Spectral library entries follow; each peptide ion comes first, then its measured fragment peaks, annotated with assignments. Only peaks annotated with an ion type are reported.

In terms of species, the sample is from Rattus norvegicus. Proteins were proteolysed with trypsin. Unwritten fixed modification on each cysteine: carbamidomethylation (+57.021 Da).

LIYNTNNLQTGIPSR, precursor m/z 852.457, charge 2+
101.071 3 "Q immonium"
136.075 47 "Y immonium"
158.092 3 "y1-NH3"
175.119 24 "y1"
198.087 4 "internal NT-H2O"
199.180 60 "a2"
216.097 9 "internal NT"
227.175 29 "b2"
229.092 3 "internal NN"
245.124 3 "y2-NH3"
249.159 4 "internal IY-CO"
250.118 3 "internal YN-CO"
262.150 4 "y2"
277.153 3 "internal IY"
278.113 13 "internal YN"
341.193 5 "y3-H2O"
342.176 17 "y3-NH3"
359.203 100 "y3"
361.150 3 "internal YNT-H2O"
379.159 4 "internal YNT"
444.183 3 "internal NTNN"
472.286 5 "y4"
529.308 17 "y5"
630.355 25 "y6"
740.400 4 "y7-H2O"
741.386 4 "y7-NH3"
758.413 25 "y7"
816.385 3 "b7-NH3"
871.497 18 "y8"
968.512 3 "y9-NH3"
985.538 16 "y9"
1082.553 4 "y10-NH3"
1099.582 20 "y10"
1200.630 18 "y11"
1297.650 8 "y12-NH3"
1314.672 19 "y12"
1460.720 6 "y13-NH3"
1477.736 20 "y13"
Confidence in the match: near certain, 99%